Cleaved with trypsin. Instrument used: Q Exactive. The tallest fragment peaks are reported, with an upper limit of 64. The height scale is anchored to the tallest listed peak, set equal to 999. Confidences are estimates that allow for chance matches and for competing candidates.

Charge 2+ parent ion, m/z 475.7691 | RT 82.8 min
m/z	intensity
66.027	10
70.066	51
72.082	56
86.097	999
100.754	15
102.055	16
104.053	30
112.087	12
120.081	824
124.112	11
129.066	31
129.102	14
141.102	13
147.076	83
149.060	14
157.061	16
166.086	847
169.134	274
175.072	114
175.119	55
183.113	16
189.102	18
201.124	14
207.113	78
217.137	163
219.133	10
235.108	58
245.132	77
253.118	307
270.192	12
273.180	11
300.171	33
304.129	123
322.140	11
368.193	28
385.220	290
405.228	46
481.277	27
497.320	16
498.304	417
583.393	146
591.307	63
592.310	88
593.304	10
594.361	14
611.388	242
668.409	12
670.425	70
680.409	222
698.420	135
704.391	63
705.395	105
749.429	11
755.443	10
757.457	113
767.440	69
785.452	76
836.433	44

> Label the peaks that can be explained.
y1 = 166.086; y2 = 253.118; b2 = 270.192; b3 = 385.220; b4 = 498.304; b5 = 611.388; b6 = 698.420; b7 = 785.452; y2-H2O = 235.108; y3-H2O = 322.140; b3-NH3 = 368.193; b4-NH3 = 481.277; b5-NH3 = 594.361; b6-H2O = 680.409; b7-H2O = 767.440; a5 = 583.393; a6 = 670.425; a7 = 757.457; int(SS-CO) = 147.076; int(SS-H2O) = 157.061; int(SS) = 175.072; int(LS-H2O) = 183.113; int(LS) = 201.124; imm L/I = 86.097; imm R-NH3 = 112.087; imm F = 120.081

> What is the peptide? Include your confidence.
RLDILSSF
Confidence in the match: 99%

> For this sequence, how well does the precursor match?
Since the calculated m/z is 475.7689, the error works out to +0.4 ppm.

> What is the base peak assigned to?
The signal at m/z 86.097 corresponds to imm L/I, namely the immonium ion of leucine or isoleucine.